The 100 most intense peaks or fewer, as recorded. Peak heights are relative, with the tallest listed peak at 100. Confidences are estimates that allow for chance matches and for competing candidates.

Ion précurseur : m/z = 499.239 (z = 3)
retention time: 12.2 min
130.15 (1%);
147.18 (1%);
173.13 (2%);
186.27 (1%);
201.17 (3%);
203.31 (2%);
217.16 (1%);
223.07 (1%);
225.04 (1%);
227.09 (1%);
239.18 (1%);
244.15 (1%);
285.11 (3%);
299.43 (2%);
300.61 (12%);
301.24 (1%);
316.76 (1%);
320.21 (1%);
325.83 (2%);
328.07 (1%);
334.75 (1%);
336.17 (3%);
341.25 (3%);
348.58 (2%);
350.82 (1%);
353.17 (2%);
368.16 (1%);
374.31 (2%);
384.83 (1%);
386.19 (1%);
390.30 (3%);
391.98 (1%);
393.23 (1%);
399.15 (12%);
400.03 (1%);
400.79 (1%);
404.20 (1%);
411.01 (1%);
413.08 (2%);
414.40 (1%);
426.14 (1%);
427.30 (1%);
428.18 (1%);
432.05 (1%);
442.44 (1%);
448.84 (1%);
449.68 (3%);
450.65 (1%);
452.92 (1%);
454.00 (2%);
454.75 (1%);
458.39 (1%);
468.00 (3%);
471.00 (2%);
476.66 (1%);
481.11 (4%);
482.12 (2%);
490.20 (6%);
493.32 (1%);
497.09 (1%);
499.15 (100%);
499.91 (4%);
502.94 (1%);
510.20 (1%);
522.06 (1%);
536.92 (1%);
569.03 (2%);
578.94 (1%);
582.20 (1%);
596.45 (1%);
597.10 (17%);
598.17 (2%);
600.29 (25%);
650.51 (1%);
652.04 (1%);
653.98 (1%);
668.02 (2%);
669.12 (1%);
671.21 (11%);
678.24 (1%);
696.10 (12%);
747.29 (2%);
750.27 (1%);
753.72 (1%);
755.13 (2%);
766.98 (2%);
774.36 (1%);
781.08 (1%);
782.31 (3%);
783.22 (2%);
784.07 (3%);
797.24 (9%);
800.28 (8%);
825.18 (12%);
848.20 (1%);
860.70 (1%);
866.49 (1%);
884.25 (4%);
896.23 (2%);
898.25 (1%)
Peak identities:
600.29	y5
597.10	b5
696.10	b6
825.18	b7
300.61	y5 2+
671.21	y6
800.28	y7
782.31	y7-H2O
468.00	b4
336.17	y6 2+
374.31	y3
413.08	b7 2+
896.23	b8
783.22	y7-H2O iso1
598.17	b5 iso1
225.04	b2
582.20	y5-H2O
Peptide matches:
1. SHQDEVEAPENIK, 0.99
Mods: none; Backbone bonds with an ion: 7 of 12; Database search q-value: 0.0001

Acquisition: Digestion protease: trypsin. Fragmentation by HCD; spectra measured on Orbitrap Fusion Lumos. Low-resolution MS/MS; allow 0.5 m/z on fragment masses.